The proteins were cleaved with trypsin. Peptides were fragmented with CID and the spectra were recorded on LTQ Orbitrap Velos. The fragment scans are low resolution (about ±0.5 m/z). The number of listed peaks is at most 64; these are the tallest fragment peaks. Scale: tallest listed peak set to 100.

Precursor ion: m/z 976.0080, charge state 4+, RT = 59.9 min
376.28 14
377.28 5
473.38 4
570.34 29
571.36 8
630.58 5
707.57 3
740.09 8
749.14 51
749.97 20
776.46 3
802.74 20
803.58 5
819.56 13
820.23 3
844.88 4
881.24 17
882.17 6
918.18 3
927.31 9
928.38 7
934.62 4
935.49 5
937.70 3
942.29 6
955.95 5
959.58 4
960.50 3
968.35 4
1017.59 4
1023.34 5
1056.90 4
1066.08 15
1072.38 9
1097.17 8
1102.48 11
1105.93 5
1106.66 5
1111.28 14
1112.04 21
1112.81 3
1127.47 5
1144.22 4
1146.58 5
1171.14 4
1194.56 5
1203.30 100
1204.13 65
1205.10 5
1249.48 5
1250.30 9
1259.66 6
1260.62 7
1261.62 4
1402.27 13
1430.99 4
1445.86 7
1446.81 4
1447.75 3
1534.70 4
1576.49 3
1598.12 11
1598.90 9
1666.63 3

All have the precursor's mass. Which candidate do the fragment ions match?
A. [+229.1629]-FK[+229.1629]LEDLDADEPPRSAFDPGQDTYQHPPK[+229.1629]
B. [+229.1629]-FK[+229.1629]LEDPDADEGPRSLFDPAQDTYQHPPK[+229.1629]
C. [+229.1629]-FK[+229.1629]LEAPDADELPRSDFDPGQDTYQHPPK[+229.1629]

Choice C, [+229.1629]-FK[+229.1629]LEAPDADELPRSDFDPGQDTYQHPPK[+229.1629]. Matches among the b and y ions: 18 for A, 13 for B and 25 for C.

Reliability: 99%
Interpreted peaks:
376.28,y1
473.38,y2
570.34,y3
571.36,y3 M+1
630.58,b7²⁺
707.57,y4
749.14,y11²⁺
802.74,b17³⁺
819.56,a3 or y19³⁺
937.70,y14²⁺
959.58,b4-NH3
960.50,b4-NH3 M+1
1072.38,b15²⁺
1111.28,b25³⁺
1203.30,b17²⁺
1259.66,b7
1445.86,b9
1446.81,b9 M+1
1598.12,b24²⁺